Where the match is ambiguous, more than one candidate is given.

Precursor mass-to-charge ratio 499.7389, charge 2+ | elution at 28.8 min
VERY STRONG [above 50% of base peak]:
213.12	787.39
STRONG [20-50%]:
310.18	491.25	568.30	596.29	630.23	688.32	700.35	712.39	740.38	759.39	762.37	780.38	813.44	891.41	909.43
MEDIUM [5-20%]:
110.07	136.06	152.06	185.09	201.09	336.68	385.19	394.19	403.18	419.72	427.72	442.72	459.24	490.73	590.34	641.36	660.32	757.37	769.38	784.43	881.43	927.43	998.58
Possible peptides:
- (pyro)-QPLHHPSEA 99%
Mods: cyclisation to pyroglutamate on the N-terminus; Molecular formula: C44H63N13O14; Calculated mass: 997.4617 Da; Precursor error: +1.5 ppm; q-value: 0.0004; Source protein: Aryl hydrocarbon receptor (AHR, P35869); Protein positions: 828-836; Order taken from the database: Q1-H4, P6-S7
Labelled peaks:
| m/z | ion |
|---|---|
| 403.18 | y4+ |
| 459.24 | b4+ |
| 596.29 | b5+ |
| 780.38 | b7+ |
| 909.43 | b8+ |
| 201.09 | y2-H2O+ |
| 762.37 | b7-H2O+ |
| 891.41 | b8-H2O+ |
| 568.30 | a5+ |
| 881.43 | a8+ |
| 490.73 | precursor-H2O++ |
| 110.07 | imm H |

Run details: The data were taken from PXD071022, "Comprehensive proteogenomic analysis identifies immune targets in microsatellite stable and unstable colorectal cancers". In terms of species, the sample is from Homo sapiens. Conditions of this sample: material: primary tumor tissue (colon); clinical group: colorectal adenocarcinoma; extract: HLA class I peptides (W6/32 immunoprecipitation). No enzymatic digestion preceded the measurement of these peptides. Source instrument: Orbitrap Ascend.